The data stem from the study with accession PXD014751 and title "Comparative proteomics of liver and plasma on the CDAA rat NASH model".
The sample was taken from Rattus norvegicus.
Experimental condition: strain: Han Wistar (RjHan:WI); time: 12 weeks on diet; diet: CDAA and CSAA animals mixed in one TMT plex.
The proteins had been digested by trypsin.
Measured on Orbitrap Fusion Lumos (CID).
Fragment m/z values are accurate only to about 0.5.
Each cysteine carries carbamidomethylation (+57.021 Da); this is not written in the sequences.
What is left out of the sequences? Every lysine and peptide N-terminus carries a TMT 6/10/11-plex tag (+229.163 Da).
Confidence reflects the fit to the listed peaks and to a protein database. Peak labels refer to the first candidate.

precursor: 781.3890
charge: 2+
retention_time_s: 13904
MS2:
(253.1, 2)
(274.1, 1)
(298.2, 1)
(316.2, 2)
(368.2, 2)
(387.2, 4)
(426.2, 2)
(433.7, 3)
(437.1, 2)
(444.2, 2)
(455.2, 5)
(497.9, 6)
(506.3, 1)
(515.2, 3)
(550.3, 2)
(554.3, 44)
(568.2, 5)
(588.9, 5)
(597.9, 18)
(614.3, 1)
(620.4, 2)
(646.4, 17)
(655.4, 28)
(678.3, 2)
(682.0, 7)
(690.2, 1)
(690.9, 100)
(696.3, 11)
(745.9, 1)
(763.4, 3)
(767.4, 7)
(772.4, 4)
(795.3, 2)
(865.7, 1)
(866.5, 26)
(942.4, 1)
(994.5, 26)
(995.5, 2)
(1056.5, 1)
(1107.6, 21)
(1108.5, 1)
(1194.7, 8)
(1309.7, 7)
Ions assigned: 253.1 [y2+], 368.2 [y3+], 455.2 [y4+], 568.2 [y5+], 696.3 [y6+], 795.3 [y7+], 506.3 [b2+], 620.4 [b3+], 767.4 [b4+], 866.5 [b5+], 994.5 [b6+], 1107.6 [b7+], 1194.7 [b8+], 1309.7 [b9+], 437.1 [y4-H2O+], 550.3 [y5-H2O+], 678.3 [y6-H2O+], 772.4 [precursor-H2O++], 995.5 [b6+ 13C], 1108.5 [b7+ 13C]
Suggested sequence: EFNFVQLSDAY
Assignment confidence: almost certain, 99%
PTMs: only the fixed ones | Calculated monoisotopic mass: 1560.7663 Da | Precursor mass error: -1.8 ppm | Matched intensity: 35% | Source protein: Argininosuccinate lyase (Asl, P20673) | Taxon: Rattus norvegicus | Observed mass: 1560.763 Da | Order taken from the database: E1-F2, A10-Y11